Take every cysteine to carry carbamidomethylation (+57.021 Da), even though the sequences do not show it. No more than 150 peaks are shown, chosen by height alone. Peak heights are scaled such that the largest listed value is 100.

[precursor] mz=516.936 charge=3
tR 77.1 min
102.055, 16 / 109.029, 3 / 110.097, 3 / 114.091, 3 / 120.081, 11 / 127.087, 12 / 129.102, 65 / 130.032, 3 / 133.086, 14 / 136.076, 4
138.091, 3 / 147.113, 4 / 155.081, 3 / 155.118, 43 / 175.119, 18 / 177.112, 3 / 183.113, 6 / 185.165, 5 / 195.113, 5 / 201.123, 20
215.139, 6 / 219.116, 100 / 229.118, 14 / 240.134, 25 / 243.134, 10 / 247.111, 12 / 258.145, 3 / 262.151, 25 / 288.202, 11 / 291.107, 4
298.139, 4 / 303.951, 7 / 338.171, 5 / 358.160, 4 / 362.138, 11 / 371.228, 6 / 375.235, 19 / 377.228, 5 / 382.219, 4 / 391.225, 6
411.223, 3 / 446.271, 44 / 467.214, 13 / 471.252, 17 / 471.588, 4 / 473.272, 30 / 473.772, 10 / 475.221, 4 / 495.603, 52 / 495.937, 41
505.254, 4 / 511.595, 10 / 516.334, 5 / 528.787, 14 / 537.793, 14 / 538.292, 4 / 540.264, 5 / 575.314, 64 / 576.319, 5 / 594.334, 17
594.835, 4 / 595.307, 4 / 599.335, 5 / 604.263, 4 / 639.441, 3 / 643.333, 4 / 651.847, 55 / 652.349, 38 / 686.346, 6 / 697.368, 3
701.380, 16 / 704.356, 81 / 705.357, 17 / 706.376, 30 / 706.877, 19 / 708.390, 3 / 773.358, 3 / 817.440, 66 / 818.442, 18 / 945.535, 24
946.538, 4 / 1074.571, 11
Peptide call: M(+15.99)VDLEKLEEALSR
Confidence in the match: firm, 99%
Mods: oxidation on M1
Formula: C65H113N17O24S
Theoretical neutral mass: 1547.7865 Da
Explained intensity: 73%
Bond coverage: 12 of 12
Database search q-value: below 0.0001
Labelled peaks: immonium E 102.055, y1+ 175.119, b2-CH4SO+ 183.113, internal LS 201.123, internal LE-CO 215.139, a2+ 219.116, internal DL 229.118, internal EK-H2O 240.134, internal LE 243.134, b2+ 247.111, internal EK 258.145, y2+ 262.151, b3-CH4SO+ 298.139, internal DLE 358.160, b3+ 362.138, internal LEK 371.228, y3+ 375.235, b4-CH4SO+ 411.223, y4+ 446.271, y8++ 473.272, y8++ isotope 473.772, b4+ 475.221, precursor-CH4SO+++ 495.603, precursor-CH4SO+++ isotope 495.937, y9-H2O++ 528.787, y9++ 537.793, y9++ isotope 538.292, b5-CH4SO+ 540.264, y5+ 575.314, y5+ isotope 576.319, y10++ 594.334, y10++ isotope 594.835, b5+ 604.263, y11-NH3++ 643.333, y11++ 651.847, y11++ isotope 652.349, y6-H2O+ 686.346, y12++ 701.380, y6+ 704.356, y6+ isotope 705.357, y7+ 817.440, y7+ isotope 818.442, y8+ 945.535, y8+ isotope 946.538, y9+ 1074.571

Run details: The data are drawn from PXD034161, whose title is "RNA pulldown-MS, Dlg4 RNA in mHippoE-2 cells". The sample is from Mus musculus. The study seeks RNA-binding proteins that prefer m6A-modified RNA, using a biotinylated RNA bait from a known m6A site in the Dlg4 (PSD-95) mRNA 3'-UTR. Lysates of a mouse hippocampal cell line were pulled down with m6A-RNA, unmodified A-RNA or no RNA, and the eluates were compared by proteomics. The sample: strain: mHippoE-2; material: hippocampal cell line lysate; extract: RNA pulldown, streptavidin-agarose, biotin elution. Cleaved with trypsin. Tandem mass spectra were obtained on Q Exactive HF.